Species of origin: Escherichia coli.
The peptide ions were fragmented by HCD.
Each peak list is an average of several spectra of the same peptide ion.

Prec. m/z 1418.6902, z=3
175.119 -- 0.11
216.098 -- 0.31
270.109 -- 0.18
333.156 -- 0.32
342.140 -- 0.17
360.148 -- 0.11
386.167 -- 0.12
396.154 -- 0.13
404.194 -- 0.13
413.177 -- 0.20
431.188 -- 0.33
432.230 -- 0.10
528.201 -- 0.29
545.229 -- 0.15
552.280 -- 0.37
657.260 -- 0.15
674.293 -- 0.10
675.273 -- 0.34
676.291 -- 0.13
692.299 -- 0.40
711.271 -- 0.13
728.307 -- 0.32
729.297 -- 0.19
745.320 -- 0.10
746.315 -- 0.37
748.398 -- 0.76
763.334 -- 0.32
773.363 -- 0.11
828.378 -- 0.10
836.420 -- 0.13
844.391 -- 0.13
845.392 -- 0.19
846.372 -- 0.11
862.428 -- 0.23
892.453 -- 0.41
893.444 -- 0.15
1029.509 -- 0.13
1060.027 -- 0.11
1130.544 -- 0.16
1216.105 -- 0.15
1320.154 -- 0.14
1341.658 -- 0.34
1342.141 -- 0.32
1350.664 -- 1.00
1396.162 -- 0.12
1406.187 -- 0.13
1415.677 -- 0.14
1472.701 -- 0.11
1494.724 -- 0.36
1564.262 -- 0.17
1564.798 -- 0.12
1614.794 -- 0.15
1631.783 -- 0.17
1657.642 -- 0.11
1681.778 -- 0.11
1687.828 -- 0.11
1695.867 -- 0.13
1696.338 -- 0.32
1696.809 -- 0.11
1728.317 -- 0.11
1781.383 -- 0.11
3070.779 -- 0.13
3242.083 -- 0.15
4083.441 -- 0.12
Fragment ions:
216.098  SQ internal
270.109  PGD internal
342.140  b4-H2O
360.148  b4
413.177  b5-H2O
431.188  b5
528.201  b6-H2O
552.280  y5
675.273  b7-H2O
746.315  b8-H2O
748.398  y7
845.392  b9-H2O
846.372  b9-NH3
892.453  y9
893.444  y9 13C
1029.509  y10
1060.027  y21 2+
1130.544  y11
1341.658  y39 3+
1342.141  y27-H2O 2+
1415.677  y28 2+
1494.724  y15
1564.262  y31 2+
1614.794  y32 2+
1631.783  y16
1681.778  b33 2+
1687.828  y33-NH3 2+
1696.338  y33 2+
1781.383  y35 2+
Sequence: SGSQAN(+0.98)FAVYTALLEPGDTVLGMN(+0.98)LAHGGHLTHGSPVNFSGK
Estimated probability: 0.90
Monoisotopic mass: 4253.0488 Da | Intensity explained: 53% | Bonds covered: 16 of 41 | Protein: Serine hydroxymethyltransferase (glyA, P0A825) | Order not fixed by the main ion series: S1-S3, N6-F7, A8-V9, A12-L14, E15-L21, G22-A26, G28-L31, G34-S35, P36-V37, N38-K42